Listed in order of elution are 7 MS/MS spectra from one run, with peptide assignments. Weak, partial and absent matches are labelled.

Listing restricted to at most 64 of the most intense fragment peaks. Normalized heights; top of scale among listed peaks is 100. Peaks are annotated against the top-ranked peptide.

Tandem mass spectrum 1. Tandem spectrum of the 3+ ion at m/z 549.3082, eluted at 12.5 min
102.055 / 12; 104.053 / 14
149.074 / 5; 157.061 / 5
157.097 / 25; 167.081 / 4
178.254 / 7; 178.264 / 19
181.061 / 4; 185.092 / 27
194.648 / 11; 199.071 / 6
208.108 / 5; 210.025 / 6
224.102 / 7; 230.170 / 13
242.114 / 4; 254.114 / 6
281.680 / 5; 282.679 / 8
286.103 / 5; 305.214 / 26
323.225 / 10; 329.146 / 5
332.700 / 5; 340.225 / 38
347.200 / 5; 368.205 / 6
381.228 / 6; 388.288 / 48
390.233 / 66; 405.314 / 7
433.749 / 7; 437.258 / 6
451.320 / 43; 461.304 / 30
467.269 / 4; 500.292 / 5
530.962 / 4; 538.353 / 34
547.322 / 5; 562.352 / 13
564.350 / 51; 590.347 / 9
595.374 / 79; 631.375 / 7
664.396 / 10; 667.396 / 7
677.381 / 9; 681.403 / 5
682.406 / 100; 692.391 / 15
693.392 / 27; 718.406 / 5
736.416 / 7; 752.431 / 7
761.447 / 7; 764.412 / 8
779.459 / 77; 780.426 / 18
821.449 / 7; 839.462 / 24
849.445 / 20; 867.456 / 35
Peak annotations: 451.320 is y1 +K[+304.2071], 538.353 is y2 +S, 595.374 is y3 +G, 682.406 is y4 +S, 779.459 is y5 +P, 390.233 is y5++, 433.749 is y6++ +S, 564.350 is b2 +MK[+304.2071], 282.679 is b2++, 693.392 is b3 +E, 347.200 is b3++, 780.426 is b4 +S, 867.456 is b5 +S, 664.396 is y4-H2O, 332.700 is y4-H2O++, 761.447 is y5-H2O, 381.228 is y5-H2O++, 547.322 is b2-NH3, 849.445 is b5-H2O, 752.431 is a4, 839.462 is a5, 157.097 is internal SP-CO, 167.081 is internal SP-H2O, 185.092 is internal SP, 224.102 is internal PSG-H2O, 242.114 is internal PSG, 329.146 is internal SPSG, 562.352 is internal K[+304.2071]E, 736.416 is internal K[+304.2071]ESS, 102.055 is imm. E, 104.053 is imm. M, 305.214 is intact tag
First choice: MK[+304.2071]ESSPSGSK[+304.2071]
Confidence: 99%
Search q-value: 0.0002 | Protein: MICOS complex subunit Mic19 (Chchd3, Q9CRB9)

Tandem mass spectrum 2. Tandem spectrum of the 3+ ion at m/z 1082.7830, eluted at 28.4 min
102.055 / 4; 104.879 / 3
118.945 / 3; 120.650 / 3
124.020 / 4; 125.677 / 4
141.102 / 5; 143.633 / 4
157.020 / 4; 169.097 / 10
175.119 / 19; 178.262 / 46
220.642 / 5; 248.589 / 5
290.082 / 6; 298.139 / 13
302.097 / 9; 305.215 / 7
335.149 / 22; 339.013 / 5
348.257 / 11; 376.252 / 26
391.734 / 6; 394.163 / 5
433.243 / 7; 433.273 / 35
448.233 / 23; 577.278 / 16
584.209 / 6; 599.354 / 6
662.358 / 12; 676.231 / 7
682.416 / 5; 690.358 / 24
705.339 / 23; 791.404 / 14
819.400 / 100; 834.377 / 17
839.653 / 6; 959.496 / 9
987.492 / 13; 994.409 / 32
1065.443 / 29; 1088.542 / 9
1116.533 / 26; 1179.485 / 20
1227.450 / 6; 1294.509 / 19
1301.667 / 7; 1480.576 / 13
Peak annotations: 175.119 is y1 +R, 335.149 is y2 +C[+57.0215], 448.233 is y3 +L, 577.278 is y4 +E, 705.339 is y5 +Q, 834.377 is y6 +E, 994.409 is y7 +C[+57.0215], 1065.443 is y8 +A, 1179.485 is y9 +N, 1294.509 is y10 +D, 1480.576 is y12 +GE, 376.252 is b1 +[+304.2071]-A, 433.273 is b2 +G, 690.358 is b4 +PC[+57.0215], 819.400 is b5 +E, 987.492 is b7 +PA, 1116.533 is b8 +E, 348.257 is a1, 662.358 is a4, 791.404 is a5, 959.496 is a7, 1088.542 is a8, 141.102 is internal PA-CO, 169.097 is internal PA, 290.082 is internal C[+57.0215]E, 298.139 is internal EPA, 302.097 is internal GED, 102.055 is imm. E, 305.215 is intact tag
First choice: [+304.2071]-AGPC[+57.0215]EPAEC[+57.0215]GSGGSGSGEDNAC[+57.0215]EQELC[+57.0215]R picked at isotope +1
Confidence: 99%
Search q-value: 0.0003 | Protein: Agrin (Agrn, A2ASQ1)

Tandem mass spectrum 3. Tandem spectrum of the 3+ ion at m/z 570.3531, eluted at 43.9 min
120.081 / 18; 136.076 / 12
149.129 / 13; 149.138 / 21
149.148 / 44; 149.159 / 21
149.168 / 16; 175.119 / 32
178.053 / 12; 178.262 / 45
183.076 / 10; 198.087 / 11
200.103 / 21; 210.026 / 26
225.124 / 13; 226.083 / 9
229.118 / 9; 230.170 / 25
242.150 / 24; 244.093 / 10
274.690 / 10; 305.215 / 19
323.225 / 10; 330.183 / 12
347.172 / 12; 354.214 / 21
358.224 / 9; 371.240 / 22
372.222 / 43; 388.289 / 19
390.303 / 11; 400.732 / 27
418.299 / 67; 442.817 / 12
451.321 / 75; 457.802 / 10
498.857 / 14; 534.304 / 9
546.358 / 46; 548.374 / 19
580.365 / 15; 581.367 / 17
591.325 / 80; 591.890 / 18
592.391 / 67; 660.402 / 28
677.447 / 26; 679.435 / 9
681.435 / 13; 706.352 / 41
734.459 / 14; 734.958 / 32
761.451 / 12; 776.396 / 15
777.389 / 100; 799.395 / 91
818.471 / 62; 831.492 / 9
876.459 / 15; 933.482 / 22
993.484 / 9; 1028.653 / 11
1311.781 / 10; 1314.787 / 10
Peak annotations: 451.321 is y1 +K[+304.2071], 498.857 is y3++ +LK[+304.2071], 591.890 is y5++ +GE, 734.459 is y8++ +DGL, 242.150 is b2 +IQ, 225.124 is b2-NH3, 305.215 is intact tag
First choice: IQDGLGELK[+304.2071]K[+304.2071]
Confidence: 60%
Not ruled out: anything else, probability 40%

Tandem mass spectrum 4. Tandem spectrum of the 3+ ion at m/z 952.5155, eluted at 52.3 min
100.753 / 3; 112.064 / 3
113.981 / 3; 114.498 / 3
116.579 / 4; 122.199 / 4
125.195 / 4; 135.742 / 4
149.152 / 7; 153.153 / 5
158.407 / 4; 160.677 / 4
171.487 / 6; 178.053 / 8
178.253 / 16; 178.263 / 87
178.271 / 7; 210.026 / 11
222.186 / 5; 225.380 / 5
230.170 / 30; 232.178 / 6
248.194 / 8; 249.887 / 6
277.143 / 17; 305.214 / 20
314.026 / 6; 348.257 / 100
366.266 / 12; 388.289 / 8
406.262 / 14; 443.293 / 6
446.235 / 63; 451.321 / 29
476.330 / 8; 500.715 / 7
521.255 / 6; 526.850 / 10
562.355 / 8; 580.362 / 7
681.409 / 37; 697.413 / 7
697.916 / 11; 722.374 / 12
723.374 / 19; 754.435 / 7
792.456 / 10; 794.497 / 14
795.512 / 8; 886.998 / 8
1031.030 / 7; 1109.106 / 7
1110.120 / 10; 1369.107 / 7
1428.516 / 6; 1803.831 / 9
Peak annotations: 451.321 is y1 +K[+304.2071], 580.362 is y2 +E, 681.409 is y3 +T, 794.497 is y4 +I, 406.262 is b1 +[+304.2071]-T, 476.330 is b3++ +IK[+304.2071], 526.850 is b4++ +T, 697.413 is b7++ +PED, 754.435 is b9++ +GG, 1031.030 is b13++, 562.355 is y2-H2O, 305.214 is intact tag, 697.916 is b7++ isotope
First choice: [+304.2071]-TIK[+304.2071]TPEDGGYTC[+57.0215]EITEK[+304.2071] picked at isotope +1
Confidence: 99%
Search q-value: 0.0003 | Protein: Microtubule-associated protein 1B (Map1b, P14873)

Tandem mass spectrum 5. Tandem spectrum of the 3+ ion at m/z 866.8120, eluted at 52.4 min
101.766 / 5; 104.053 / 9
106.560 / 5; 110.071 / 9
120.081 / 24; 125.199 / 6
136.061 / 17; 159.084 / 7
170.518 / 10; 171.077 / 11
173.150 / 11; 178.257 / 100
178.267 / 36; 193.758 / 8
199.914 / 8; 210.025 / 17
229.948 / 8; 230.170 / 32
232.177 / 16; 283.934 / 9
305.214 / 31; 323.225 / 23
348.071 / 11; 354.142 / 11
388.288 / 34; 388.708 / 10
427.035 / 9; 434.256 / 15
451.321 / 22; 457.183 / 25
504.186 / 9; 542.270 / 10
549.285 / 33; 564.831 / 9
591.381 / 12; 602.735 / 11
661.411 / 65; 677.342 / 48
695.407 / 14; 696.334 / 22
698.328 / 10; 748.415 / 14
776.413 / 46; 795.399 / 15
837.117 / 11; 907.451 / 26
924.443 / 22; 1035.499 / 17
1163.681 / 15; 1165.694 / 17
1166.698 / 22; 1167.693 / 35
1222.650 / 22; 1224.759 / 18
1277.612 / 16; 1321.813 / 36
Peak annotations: 451.321 is y1 +K[+304.2071], 695.407 is y3 +FD[-18.0106], 1224.759 is y5 +PK[+304.2071], 1321.813 is y6 +P, 661.411 is y6++, 434.256 is b1 +[+304.2071]-E, 549.285 is b2 +D, 677.342 is b3 +Q, 776.413 is b4 +V, 907.451 is b5 +M, 1277.612 is b8 +QQN, 748.415 is a4, 104.053 is imm. M, 120.081 is imm. F, 305.214 is intact tag
First choice: [+304.2071]-EDQVMQQNPPK[+304.2071]FD[-18.0106]K[+304.2071]
Confidence: 90%
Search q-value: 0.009

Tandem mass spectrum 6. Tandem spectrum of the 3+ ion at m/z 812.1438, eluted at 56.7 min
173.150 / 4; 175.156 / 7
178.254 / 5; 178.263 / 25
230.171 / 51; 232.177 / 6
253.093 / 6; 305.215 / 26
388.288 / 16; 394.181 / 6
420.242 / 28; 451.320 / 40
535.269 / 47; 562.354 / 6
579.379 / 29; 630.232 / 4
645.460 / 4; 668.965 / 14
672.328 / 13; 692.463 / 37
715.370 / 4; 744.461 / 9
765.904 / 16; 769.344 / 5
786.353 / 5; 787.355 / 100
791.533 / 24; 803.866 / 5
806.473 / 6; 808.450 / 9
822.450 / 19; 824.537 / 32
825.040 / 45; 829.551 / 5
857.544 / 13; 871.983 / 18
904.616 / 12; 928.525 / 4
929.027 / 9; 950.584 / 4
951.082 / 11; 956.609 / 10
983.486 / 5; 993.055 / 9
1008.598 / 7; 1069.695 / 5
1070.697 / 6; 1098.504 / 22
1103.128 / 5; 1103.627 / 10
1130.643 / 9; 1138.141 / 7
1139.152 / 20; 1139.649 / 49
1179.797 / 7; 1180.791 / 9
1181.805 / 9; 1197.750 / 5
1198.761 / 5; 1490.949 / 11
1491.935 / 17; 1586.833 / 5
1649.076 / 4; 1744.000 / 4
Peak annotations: 451.320 is y1 +K[+304.2071], 579.379 is y2 +Q, 692.463 is y3 +L, 791.533 is y4 +V, 904.616 is y5 +I, 668.965 is y6++ +K[+304.2071], 824.537 is y9++ +PVD, 950.584 is y11++ +HD, 420.242 is b1 +[+304.2071]-D, 535.269 is b2 +D, 672.328 is b3 +H, 787.355 is b4 +D, 394.181 is b4++, 983.486 is b6 +PV, 1098.504 is b7 +D, 765.904 is b8++ +K[+304.2071], 822.450 is b9++ +I, 871.983 is b10++ +V, 928.525 is b11++ +L, 562.354 is y2-NH3, 769.344 is b4-H2O, 806.473 is precursor-NH3+++, 253.093 is internal DH, 645.460 is internal K[+304.2071]IV, 744.461 is internal PVDK[+304.2071], 857.544 is internal PVDK[+304.2071]I, 956.609 is internal PVDK[+304.2071]IV, 305.215 is intact tag, 825.040 is y9++ isotope, 929.027 is b11++ isotope
First choice: [+304.2071]-DDHDPVDK[+304.2071]IVLQK[+304.2071]
Confidence: 99%
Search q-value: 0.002 | Protein: Heterogeneous nuclear ribonucleoproteins A2/B1 (Hnrnpa2b1, O88569) | Specificity: one end was not made by the enzyme

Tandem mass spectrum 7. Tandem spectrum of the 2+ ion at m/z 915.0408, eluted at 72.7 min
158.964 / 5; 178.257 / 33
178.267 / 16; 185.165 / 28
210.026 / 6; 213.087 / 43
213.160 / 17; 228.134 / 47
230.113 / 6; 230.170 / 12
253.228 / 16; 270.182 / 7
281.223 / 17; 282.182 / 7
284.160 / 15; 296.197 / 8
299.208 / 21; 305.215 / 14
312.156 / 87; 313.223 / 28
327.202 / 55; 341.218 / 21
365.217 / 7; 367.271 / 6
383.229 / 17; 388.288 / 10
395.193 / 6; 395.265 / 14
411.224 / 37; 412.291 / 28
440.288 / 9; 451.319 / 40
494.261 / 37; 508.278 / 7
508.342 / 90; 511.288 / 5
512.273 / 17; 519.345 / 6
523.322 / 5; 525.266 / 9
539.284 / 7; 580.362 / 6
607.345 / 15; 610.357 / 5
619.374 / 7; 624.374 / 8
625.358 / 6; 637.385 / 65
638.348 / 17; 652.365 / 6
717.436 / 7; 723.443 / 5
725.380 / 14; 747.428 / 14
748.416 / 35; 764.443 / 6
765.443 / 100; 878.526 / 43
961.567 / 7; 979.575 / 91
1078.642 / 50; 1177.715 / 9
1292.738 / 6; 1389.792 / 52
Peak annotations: 451.319 is y1 +K[+304.2071], 508.342 is y2 +G, 637.385 is y3 +E, 765.443 is y4 +Q, 878.526 is y5 +I, 979.575 is y6 +T, 1078.642 is y7 +V, 1177.715 is y8 +V, 1292.738 is y9 +D, 1389.792 is y10 +P, 213.160 is b2 +VL, 270.182 is b3 +G, 327.202 is b4 +G, 440.288 is b5 +L, 652.365 is b7 +PD, 619.374 is y3-H2O, 747.428 is y4-H2O, 748.416 is y4-NH3, 961.567 is y6-H2O, 185.165 is a2, 299.208 is a4, 412.291 is a5, 624.374 is a7, 213.087 is internal PD, 228.134 is internal LGG, 312.156 is internal PDV, 341.218 is internal LGGL, 411.224 is internal PDVV, 512.273 is internal PDVVT, 625.358 is internal PDVVTI, 305.215 is intact tag
First choice: VLGGLPDVVTIQEGK[+304.2071]
Confidence: 99%
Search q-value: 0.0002 | Protein: Myomesin-1 (Myom1, Q62234)

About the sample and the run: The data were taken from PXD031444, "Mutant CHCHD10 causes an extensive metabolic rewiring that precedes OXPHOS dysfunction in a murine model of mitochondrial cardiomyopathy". Taxon: Mus musculus. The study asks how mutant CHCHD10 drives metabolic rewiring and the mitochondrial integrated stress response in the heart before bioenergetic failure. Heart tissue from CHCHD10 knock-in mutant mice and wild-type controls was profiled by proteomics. The proteins underwent trypsin digestion. Which instrument and fragmentation? Orbitrap Fusion Lumos and HCD.